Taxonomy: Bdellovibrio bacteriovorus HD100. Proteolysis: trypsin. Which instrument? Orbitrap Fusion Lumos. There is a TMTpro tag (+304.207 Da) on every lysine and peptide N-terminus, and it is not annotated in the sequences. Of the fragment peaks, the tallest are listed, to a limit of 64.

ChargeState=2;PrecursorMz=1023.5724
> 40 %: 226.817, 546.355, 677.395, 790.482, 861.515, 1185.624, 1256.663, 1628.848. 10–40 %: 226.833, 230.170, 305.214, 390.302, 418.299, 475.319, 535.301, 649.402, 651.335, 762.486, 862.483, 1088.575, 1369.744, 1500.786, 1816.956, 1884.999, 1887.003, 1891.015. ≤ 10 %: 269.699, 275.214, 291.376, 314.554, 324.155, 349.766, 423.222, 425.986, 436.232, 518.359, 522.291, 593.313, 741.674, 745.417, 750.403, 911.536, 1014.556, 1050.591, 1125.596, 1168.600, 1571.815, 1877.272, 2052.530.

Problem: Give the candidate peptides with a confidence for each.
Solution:
1. LGAMIAPPEVVEVFNR	99%

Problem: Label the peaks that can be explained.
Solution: 1185.624: y10, 861.515: b6, 677.395: b4, 1256.663: y11, 790.482: b5, 1628.848: y15, 546.355: b3, 418.299: b1, 1369.744: y12, 475.319: b2, 390.302: a1, 535.301: y4, 651.335: internal PPEVVE, 1088.575: y9, 862.483: y7, 762.486: a5, 649.402: a4, 1500.786: y13, 305.214: tag ion, 423.222: internal PPEV, 518.359: a3, 1168.600: y10-NH3, 1571.815: y14, 522.291: internal PPEVV, 324.155: internal PPE, 436.232: y3, 1014.556: parent-H2O++, 593.313: y10++

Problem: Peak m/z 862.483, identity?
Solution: m/z 862.483 represents y7, namely the last 7 residues (VVEVFNR), charge 1+.

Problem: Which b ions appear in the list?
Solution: b1, b2, b3, b4, b5 and b6.

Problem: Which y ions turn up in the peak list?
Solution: y3, y4, y7, y9, y10, y11, y12, y13, y14 and y15.

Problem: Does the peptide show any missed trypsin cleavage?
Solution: No.